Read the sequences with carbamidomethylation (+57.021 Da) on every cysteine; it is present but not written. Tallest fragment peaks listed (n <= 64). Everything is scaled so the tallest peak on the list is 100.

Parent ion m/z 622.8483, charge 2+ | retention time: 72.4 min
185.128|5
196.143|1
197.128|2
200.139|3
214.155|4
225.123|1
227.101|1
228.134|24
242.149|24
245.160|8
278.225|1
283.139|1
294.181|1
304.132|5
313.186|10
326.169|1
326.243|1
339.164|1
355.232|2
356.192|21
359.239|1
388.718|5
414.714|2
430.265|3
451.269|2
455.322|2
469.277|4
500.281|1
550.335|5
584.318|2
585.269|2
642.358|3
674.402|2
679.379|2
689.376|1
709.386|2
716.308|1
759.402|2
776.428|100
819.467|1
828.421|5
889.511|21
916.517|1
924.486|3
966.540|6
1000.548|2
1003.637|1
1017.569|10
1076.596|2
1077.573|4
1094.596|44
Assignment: [Carbamyl]-ALQIPEVYLR - 0.90
Modified residues: carbamylation on the N-terminus | Share of listed intensity explained: 65% | Cleavages seen: 6 of 9 | Organism: Homo sapiens
Matched peaks:
| m/z | ion |
|---|---|
| 200.139 | a(2)+ |
| 214.155 | int(LQ-CO) |
| 227.101 | int(PE) |
| 228.134 | b(2)+ |
| 242.149 | int(LQ) |
| 326.169 | int(PEV) |
| 339.164 | b(3)-NH3+ |
| 355.232 | int(LQI) |
| 356.192 | b(3)+ |
| 388.718 | y(6)++ |
| 451.269 | y(3)+ |
| 469.277 | b(4)+ |
| 500.281 | y(8)-H2O++ |
| 550.335 | y(4)+ |
| 679.379 | y(5)+ |
| 759.402 | y(6)-NH3+ |
| 776.428 | y(6)+ |
| 889.511 | y(7)+ |
| 1000.548 | y(8)-NH3+ |
| 1017.569 | y(8)+ |

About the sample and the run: Biological source: Homo sapiens. Sample details: strain: BT-474; material: cultured breast cancer cells; extract: full proteome, hydrophilic strong anion exchange fractionation; fraction: 8. Proteolysis was carried out with trypsin. MS/MS fragmentation: HCD.